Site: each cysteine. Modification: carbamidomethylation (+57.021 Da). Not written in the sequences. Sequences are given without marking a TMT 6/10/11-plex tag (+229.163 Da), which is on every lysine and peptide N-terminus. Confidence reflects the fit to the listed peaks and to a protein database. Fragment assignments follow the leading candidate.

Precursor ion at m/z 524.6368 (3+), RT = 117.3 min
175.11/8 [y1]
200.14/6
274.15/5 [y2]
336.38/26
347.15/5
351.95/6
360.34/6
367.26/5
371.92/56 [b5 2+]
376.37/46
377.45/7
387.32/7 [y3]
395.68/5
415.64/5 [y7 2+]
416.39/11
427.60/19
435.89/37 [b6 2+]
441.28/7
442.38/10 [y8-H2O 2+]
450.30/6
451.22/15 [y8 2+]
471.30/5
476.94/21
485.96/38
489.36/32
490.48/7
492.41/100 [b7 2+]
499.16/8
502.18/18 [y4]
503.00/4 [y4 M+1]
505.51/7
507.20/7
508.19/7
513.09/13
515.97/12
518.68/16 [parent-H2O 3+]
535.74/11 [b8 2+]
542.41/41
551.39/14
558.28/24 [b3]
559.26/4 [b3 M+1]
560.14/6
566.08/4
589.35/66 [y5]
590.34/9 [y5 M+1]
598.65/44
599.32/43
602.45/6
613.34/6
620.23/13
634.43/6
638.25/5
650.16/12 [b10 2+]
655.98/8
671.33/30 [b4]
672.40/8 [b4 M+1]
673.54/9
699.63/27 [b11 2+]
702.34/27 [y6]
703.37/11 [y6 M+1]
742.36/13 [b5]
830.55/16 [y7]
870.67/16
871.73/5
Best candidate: EQALAQLSDIVR
ID confidence: 99%
Alternative assignments: -
Modified residues: only the fixed ones
Elemental formula: C65[13C]4H119N18[15N]O22
Calculated mass: 1570.8882 Da
Precursor mass error: +0.3 ppm
Intensity explained: 50%
Bond coverage: 9 of 11
Protein match: polynucleotide adenylyltransferase (PAPYR_54, A0ABQ8UXM0)
Observed mass: 1570.889 Da
Residues whose order the peaks leave open: E1-A3

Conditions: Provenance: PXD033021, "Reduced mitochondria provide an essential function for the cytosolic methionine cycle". Organism: Paratrimastix pyriformis. Sample details: material: cells; tmt channels: differential centrifugation subcellular fractions (LOPIT). The protease used was trypsin. The mass spectrometer used was Orbitrap Fusion, with CID as the fragmentation method. The fragment scans are low resolution (about ±0.5 m/z).